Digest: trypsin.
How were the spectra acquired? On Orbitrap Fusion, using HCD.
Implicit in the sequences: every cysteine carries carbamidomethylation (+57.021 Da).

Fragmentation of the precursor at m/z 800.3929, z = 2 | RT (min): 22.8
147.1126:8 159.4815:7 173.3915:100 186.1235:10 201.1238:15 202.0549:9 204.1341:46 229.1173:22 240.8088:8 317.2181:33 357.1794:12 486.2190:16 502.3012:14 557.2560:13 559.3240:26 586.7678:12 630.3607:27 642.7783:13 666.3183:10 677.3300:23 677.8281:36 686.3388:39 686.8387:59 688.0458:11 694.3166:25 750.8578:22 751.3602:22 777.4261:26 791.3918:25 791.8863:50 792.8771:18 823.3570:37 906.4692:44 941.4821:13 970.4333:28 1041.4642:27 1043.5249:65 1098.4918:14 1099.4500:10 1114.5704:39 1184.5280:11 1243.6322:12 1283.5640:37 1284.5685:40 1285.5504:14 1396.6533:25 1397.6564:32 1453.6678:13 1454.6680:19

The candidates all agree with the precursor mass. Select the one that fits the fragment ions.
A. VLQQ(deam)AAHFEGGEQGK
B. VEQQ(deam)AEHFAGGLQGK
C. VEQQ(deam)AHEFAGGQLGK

C (VEQQ(deam)AHEFAGGQLGK). b and y ions that find a matching peak: 6 for A, 20 for B and 24 for C.

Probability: 0.90
Other candidates: VEQ(deam)QAHEFAGGQLGK 0.10
Peak annotations for the first candidate:
m/z 147.1126: y1
m/z 186.1235: y2-18
m/z 201.1238: a2
m/z 204.1341: y2
m/z 229.1173: b2
m/z 317.2181: y3
m/z 357.1794: b3
m/z 486.2190: b4
m/z 502.3012: y5
m/z 557.2560: b5
m/z 559.3240: y6
m/z 630.3607: y7
m/z 666.3183: a6
m/z 677.3300: y13-18^2
m/z 677.8281: y13-17^2
m/z 686.3388: y13^2
m/z 686.8387: y13^2 isotope
m/z 694.3166: b6
m/z 750.8578: y14^2
m/z 751.3602: y14^2 isotope
m/z 777.4261: y8
m/z 791.3918: p-18^2
m/z 791.8863: p-17^2
m/z 823.3570: b7
m/z 906.4692: y9
m/z 970.4333: b8
m/z 1041.4642: b9
m/z 1043.5249: y10
m/z 1098.4918: b10
m/z 1114.5704: y11
m/z 1283.5640: b12
m/z 1284.5685: b12 isotope
m/z 1396.6533: b13
m/z 1397.6564: b13 isotope
m/z 1453.6678: b14
m/z 1454.6680: b14 isotope